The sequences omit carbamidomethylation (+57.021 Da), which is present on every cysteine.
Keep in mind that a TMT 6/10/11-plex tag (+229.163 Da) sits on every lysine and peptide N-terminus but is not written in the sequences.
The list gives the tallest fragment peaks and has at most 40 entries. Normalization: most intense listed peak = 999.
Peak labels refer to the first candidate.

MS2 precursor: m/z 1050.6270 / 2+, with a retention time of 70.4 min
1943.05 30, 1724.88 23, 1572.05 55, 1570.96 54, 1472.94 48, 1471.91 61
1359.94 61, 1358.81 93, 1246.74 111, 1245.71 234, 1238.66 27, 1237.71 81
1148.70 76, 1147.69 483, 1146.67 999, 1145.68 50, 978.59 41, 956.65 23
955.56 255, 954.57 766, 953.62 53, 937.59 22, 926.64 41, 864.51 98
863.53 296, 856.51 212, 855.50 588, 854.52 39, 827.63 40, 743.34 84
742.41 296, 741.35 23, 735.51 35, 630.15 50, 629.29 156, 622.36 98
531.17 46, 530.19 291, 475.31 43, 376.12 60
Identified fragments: 1146.67 is y9 | 954.57 is b7 | 855.50 is b6 | 1147.69 is y9 isotope | 742.41 is b5 | 863.53 is y6 | 530.19 is b3 | 955.56 is b7 isotope | 1245.71 is y10 | 856.51 is b6 isotope | 629.29 is b4 | 1246.74 is y10 isotope | 864.51 is y6 isotope | 622.36 is y3 | 1358.81 is y11 | 743.34 is b5 isotope | 1237.71 is b10 | 1359.94 is y11 isotope | 1471.91 is y12 | 376.12 is y1 | 1572.05 is y13 isotope | 1570.96 is y13 | 630.15 is b4 isotope | 1472.94 is y12 isotope | 531.17 is b3 isotope | 475.31 is y2 | 926.64 is a7 | 978.59 is y7 | 827.63 is a6 | 735.51 is y4 | 1238.66 is b10 isotope | 1724.88 is b15 | 937.59 is b7-NH3
Shortlist:
  NADVLLVPADGALFVK, secure, 99%
PTMs: only the fixed ones
Formula: C92[13C]8H164N20[15N]2O26
Mass error: -0.1 ppm
Bonds covered: 11 of 15
Protein match: Peptidase S9 prolyl oligopeptidase catalytic domain-containing protein (PCAL00307_LOCUS2984, A0A7S4E348)
Protein's organism: Pelagomonas calceolata
Observed mass: 2099.239 Da

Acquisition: The sample was sourced from Pelagomonas calceolata. The study examines how the marine pelagophyte Pelagomonas calceolata acclimates to combined iron and light limitation. Cultures grown at high or low light and iron replete, deplete, or iron-resupplied were sampled at day and night for TMT-labelled proteomics, pooled into five TMT 10-plex sets with internal reference channels and fractionated by high-pH chromatography. Recorded for this sample: strain: CCMP1756; material: cells; medium: Aquil synthetic seawater; mixed conditions: iron replete, deplete and resupply at high and low light, day and night, plus pooled reference; fraction: 4. The protease here was trypsin. MS/MS on LTQ Orbitrap Velos, fragmentation by CID. The fragment scans are low resolution (about ±0.5 m/z).